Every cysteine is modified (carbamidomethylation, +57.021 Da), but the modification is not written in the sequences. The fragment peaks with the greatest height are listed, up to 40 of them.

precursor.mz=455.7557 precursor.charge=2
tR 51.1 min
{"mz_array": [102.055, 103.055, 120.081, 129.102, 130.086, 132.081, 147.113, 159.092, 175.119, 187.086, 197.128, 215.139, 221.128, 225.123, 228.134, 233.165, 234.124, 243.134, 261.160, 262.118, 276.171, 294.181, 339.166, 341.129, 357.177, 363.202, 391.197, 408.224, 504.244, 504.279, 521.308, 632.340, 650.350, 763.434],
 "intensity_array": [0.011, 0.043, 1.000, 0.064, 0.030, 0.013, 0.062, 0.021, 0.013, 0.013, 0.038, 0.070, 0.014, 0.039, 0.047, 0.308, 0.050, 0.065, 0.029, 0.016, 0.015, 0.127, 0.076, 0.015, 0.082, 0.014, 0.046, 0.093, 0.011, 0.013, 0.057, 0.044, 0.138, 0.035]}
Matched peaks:
147.11 y1
294.18 y2
408.22 y3
521.31 y4
650.35 y5
763.43 y6
261.16 b2
129.10 y1-H2O
130.09 y1-NH3
276.17 y2-H2O
391.20 y3-NH3
504.28 y4-NH3
632.34 y5-H2O
233.17 a2
215.14 int. IE-CO
225.12 int. IE-H2O
228.13 int. LN
234.12 int. NF-CO
243.13 int. IE
262.12 int. NF
339.17 int. ELN-H2O
357.18 int. ELN
504.24 int. ELNF
102.06 imm. E
120.08 imm. F
Best hit: FIELNFK [99%]
Mods: none
Elemental formula: C45H67N9O11
Intensity explained: 93%
Stretches of unproven order: none

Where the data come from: The specimen is from Synechococcus elongatus PCC 7942 = FACHB-805. Protease for the digest: trypsin. For these measurements the instrument was Q Exactive.